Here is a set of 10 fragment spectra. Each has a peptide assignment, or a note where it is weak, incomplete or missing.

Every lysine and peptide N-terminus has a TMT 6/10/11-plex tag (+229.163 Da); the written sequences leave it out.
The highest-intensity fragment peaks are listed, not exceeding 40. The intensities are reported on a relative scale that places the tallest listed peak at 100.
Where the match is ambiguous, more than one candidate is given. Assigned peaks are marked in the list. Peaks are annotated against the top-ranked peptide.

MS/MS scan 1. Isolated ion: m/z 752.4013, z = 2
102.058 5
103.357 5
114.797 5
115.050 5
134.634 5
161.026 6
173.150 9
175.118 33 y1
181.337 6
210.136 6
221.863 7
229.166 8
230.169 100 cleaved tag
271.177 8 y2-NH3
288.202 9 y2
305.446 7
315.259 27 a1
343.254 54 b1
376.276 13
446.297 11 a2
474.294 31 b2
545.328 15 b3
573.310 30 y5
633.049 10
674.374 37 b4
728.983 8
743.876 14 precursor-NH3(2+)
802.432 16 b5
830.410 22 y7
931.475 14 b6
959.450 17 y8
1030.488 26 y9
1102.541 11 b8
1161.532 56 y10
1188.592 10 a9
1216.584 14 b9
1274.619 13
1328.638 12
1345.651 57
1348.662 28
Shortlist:
1. LMAEQENGNLR [90%]

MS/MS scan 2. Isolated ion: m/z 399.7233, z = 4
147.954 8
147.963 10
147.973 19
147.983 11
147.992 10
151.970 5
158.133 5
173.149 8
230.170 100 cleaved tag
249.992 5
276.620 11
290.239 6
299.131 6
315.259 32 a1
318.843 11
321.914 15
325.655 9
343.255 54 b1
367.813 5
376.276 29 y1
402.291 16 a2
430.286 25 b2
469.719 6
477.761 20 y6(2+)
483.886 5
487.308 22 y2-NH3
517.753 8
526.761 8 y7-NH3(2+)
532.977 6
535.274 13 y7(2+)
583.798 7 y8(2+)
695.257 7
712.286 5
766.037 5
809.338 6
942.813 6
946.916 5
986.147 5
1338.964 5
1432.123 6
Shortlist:
1. LSPDIVAEQK + a calcium ion in place of two protons (+37.947 Da) (site open) [90%]

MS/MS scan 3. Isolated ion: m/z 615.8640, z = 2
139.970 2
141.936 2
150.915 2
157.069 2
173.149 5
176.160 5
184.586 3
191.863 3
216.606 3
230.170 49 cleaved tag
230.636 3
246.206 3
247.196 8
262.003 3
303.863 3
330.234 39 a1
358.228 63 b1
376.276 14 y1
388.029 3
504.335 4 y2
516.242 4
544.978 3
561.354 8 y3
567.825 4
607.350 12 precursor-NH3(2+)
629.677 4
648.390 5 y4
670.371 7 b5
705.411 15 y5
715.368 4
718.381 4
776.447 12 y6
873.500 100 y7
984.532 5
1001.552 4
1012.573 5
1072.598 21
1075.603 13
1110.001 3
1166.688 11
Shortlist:
1. QPAGSGQK [99%]

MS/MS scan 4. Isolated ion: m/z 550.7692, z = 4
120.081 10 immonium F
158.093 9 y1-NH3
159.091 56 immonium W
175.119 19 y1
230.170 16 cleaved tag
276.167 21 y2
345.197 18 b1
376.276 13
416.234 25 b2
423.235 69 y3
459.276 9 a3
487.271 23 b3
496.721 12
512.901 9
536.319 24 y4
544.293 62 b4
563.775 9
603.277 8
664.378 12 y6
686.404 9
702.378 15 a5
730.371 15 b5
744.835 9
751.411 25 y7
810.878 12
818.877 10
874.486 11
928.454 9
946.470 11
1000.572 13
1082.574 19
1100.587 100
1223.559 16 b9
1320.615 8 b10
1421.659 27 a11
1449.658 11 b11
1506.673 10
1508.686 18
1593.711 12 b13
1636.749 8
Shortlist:
1. DAAGWLEVNPESGAIFTR + a calcium ion in place of two protons (+37.947 Da) (site open) [90%]

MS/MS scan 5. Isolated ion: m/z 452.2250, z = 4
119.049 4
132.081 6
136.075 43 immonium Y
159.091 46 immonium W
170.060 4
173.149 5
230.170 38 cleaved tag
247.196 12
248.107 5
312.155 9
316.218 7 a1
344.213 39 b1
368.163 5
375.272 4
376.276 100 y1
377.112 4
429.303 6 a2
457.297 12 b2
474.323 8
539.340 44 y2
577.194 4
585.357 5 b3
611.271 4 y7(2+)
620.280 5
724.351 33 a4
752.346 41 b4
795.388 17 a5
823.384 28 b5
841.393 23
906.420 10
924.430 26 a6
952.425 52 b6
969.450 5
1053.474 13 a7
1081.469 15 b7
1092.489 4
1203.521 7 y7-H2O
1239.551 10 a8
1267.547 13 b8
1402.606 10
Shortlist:
1. NLQEAEEWYK, carrying a calcium ion in place of two protons (+37.947 Da) at an undetermined site [90%]

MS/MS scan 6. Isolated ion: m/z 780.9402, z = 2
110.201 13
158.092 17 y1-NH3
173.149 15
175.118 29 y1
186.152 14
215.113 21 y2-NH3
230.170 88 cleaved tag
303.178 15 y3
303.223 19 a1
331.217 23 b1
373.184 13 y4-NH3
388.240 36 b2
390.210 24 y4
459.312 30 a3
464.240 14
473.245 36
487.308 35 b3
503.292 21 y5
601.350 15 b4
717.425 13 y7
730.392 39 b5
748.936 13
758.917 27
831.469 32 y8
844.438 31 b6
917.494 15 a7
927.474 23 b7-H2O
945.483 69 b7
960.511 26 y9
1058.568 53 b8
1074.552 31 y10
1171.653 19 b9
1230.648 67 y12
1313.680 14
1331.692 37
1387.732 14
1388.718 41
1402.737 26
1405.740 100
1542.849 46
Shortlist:
1. TGVNENTIISAGR [90%]

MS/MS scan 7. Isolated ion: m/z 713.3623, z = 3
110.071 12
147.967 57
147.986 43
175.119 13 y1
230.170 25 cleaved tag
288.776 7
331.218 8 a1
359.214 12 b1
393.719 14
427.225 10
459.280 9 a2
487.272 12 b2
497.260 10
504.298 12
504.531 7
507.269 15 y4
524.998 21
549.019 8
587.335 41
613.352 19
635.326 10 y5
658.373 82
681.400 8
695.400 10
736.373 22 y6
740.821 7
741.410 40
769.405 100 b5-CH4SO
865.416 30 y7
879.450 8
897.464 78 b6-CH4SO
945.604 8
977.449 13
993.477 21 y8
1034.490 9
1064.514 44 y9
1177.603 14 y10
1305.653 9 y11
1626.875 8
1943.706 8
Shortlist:
1. EQM(+15.99)AQQLAQETQGFQR [90%]

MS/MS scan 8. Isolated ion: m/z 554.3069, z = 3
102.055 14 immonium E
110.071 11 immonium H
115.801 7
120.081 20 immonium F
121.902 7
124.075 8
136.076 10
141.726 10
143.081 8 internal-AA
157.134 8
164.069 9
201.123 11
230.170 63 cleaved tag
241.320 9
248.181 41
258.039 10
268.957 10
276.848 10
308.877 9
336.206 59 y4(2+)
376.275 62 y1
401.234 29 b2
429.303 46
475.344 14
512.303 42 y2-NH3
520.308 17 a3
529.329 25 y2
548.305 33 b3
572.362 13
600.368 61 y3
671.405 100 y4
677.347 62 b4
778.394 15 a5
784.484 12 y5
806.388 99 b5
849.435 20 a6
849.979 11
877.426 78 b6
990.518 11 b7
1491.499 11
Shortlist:
1. GNFEEALAAH(+15.99)K [90%]

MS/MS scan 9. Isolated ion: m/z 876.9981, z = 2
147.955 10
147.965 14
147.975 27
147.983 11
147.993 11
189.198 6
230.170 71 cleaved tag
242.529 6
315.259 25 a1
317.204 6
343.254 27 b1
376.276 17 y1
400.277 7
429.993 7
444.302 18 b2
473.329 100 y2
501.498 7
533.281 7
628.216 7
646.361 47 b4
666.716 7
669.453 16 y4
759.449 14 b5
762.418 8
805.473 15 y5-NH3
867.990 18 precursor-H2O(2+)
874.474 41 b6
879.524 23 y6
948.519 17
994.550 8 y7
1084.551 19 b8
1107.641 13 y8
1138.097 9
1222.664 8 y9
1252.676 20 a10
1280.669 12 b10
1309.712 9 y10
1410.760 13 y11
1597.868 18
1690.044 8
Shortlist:
1. ITSDLDGH(+15.99)PVPK [75%]
2. something unlisted [25%]

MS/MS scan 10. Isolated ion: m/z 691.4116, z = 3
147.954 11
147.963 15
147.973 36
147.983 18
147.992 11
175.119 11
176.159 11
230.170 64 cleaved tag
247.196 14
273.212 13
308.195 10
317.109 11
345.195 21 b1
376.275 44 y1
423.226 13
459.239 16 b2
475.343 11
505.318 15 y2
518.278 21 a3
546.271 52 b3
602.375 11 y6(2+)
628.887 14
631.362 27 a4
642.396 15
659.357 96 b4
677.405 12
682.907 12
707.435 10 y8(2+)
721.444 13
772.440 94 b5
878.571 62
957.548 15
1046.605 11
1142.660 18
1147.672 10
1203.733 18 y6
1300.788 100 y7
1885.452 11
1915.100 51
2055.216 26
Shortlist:
1. DNSILPP(+15.99)LDKEK [65%]
2. something unlisted [35%]

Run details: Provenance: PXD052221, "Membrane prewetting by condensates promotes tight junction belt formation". The origin of the sample is Canis lupus familiaris. Protease for the digest: trypsin. Instrument | Orbitrap Fusion Lumos.